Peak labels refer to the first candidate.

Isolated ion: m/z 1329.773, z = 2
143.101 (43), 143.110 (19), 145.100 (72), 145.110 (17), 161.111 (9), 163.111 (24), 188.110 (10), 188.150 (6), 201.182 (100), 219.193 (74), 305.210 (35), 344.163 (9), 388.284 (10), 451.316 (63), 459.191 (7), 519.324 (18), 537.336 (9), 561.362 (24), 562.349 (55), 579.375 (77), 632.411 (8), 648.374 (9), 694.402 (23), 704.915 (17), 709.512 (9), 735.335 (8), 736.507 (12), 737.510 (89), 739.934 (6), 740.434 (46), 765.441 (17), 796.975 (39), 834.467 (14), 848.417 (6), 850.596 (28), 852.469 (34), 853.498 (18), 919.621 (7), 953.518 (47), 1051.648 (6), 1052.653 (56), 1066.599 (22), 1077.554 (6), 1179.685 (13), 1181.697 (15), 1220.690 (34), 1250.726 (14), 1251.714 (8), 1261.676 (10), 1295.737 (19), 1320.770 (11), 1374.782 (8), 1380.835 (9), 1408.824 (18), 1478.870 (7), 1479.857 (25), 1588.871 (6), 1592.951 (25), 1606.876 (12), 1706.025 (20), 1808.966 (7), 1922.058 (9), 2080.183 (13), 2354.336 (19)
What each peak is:
451.316,y1
579.375,y2
694.402,y3
765.441,y4
852.469,y5
953.518,y6
1066.599,y7
1179.685,y8
1250.726,y9
1606.876,y12
1808.966,y14
737.510,b1
850.596,b2
1052.653,b4
1181.697,b5
1295.737,b6
1408.824,b7
1479.857,b8
740.434,b8++
1592.951,b9
796.975,b9++
1706.025,b10
2080.183,b14
561.362,y2-H2O
562.349,y2-NH3
834.467,y5-H2O
1588.871,y12-H2O
919.621,b3-H2O
709.512,a1
1380.835,a7
1320.770,prec-H2O++
305.210,whole tag
Suggested sequence: [iTRAQ8plex]-K[iTRAQ8plex]LSDENLALITSADQK[iTRAQ8plex]
How sure: very strong
Calculated monoisotopic mass: 2657.5368 Da
Share of listed intensity explained: 59%
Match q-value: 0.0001
Measured neutral mass: 2657.531 Da
Peptide ends: one end was not made by the enzyme
Stretches of unproven order: S3-D4

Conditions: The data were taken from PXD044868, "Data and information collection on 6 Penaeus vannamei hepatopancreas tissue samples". Taxonomy: Penaeus vannamei. Shrimp (Penaeus vannamei) were injected with dsRNA against interferon regulatory factor (PvIRF) or control EGFP dsRNA, then infected with white spot syndrome virus 12 h later. Hepatopancreas was collected 12 h after infection, pooled into three subgroups per group, and profiled by iTRAQ quantitative proteomics. Cleavage enzyme: trypsin. Tandem mass spectra were obtained on Q Exactive HF.